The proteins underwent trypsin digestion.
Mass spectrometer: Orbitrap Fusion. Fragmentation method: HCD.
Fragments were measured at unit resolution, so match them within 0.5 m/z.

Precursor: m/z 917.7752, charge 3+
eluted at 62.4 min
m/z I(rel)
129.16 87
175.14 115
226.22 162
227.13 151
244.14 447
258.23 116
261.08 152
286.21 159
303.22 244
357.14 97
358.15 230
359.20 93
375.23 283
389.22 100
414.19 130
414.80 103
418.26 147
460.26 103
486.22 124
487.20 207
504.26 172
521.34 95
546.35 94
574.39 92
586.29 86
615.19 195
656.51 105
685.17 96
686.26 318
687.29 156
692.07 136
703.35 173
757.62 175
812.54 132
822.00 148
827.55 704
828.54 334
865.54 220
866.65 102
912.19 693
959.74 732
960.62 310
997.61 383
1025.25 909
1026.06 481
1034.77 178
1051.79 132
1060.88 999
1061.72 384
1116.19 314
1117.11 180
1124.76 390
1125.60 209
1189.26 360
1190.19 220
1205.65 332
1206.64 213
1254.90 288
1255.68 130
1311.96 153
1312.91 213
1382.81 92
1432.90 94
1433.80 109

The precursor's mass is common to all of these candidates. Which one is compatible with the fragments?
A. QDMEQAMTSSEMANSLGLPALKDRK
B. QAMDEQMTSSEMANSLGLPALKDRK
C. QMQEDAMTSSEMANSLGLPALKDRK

(A)
b and y ions with a match: 23 for A, 16 for B and 17 for C.

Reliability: 0.99
Assignments: 303.22 is y2; 418.26 is y3; 546.35 is y4; 827.55 is y7; 997.61 is y9; 656.51 is y12^2; 1382.81 is y13; 692.07 is y13^2; 757.62 is y14^2; 822.00 is y15^2; 865.54 is y16^2; 959.74 is y18^2; 1025.25 is y19^2; 1060.88 is y20^2; 1124.76 is y21^2; 1189.26 is y22^2; 1254.90 is y23^2; 244.14 is b2; 375.23 is b3; 504.26 is b4; 703.35 is b6; 129.16 is y1-18; 286.21 is y2-17; 1051.79 is y20-18^2; 357.14 is b3-18; 358.15 is b3-17; 486.22 is b4-18; 487.20 is b4-17; 615.19 is b5-17; 686.26 is b6-17; 812.54 is b15-18^2; 685.17 is b12^2 or b6-18; 912.19 is p-18^3; 687.29 is b6-17 iso1; 828.54 is y7 iso1